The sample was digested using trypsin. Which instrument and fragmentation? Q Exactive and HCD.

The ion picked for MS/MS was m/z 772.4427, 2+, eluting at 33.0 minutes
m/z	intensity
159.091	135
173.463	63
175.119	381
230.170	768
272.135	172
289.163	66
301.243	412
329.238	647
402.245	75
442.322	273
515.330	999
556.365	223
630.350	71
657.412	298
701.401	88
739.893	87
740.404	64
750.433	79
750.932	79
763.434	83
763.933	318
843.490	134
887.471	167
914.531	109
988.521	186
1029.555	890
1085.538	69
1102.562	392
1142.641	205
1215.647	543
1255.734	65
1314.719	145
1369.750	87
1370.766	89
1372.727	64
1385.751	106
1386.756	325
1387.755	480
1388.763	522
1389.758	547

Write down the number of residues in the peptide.
11 amino acid residues.

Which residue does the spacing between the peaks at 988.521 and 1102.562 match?
Gap: 114.041 | Match: asparagine (N) | Residue mass: 114.043

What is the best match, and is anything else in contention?
[+229.1629]-VINTWADIINR (99%)

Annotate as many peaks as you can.
515.330: y4 | 1029.555: b7 | 230.170: cleaved tag | 329.238: b1 | 1215.647: y10 | 301.243: a1 | 1102.562: y9 | 175.119: y1 | 763.933: precursor-NH3^2 | 657.412: b4 | 442.322: b2 | 556.365: b3 | 1142.641: b8 | 988.521: y8 | 272.135: y2-NH3 | 887.471: y7 | 159.091: W immonium | 843.490: b5 | 914.531: b6 | 763.434: precursor-H2O^2 | 402.245: y3 | 630.350: y5 | 1085.538: y9-NH3 | 289.163: y2 | 1255.734: b9

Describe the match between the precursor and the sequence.
The error is -0.8 ppm, given a calculated m/z of 772.4433.

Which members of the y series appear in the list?
y1, y2, y3, y4, y5, y7, y8, y9 and y10.

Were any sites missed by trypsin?
None present.

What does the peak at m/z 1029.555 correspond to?
Ion b7 is the peak at m/z 1029.555: the first 7 residues (VINTWAD), charge 1+.